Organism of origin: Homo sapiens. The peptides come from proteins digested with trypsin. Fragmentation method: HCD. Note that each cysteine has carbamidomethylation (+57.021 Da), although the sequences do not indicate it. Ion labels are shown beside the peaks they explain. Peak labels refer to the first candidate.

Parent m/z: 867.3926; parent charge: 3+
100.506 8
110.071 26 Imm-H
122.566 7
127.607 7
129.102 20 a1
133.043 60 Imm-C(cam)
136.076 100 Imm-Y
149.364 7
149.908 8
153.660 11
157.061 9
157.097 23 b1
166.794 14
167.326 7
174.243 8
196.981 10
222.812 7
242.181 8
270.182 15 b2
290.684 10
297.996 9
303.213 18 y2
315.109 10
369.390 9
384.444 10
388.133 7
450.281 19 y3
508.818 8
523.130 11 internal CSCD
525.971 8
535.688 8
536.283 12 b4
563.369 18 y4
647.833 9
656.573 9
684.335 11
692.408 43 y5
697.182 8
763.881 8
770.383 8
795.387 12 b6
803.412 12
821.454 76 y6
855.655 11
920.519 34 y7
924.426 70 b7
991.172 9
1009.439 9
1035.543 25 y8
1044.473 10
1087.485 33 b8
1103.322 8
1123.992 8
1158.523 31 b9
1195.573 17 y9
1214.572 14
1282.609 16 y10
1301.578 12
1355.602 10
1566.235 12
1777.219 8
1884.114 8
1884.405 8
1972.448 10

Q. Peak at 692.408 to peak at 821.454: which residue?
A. A difference of 129.046 is observed; it matches glutamate (E), residue mass 129.043.

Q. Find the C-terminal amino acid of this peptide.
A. Lysine, i.e. K.

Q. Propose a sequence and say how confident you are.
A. [+43.0058]-LIEHMQEYACSCDVEEIFRK (prob. 99%)

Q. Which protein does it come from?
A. Caspase-1 (CASP1, P29466), residues 353 to 372.

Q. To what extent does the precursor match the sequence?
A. The m/z should be 867.3908 in theory, so the error is +2.1 ppm.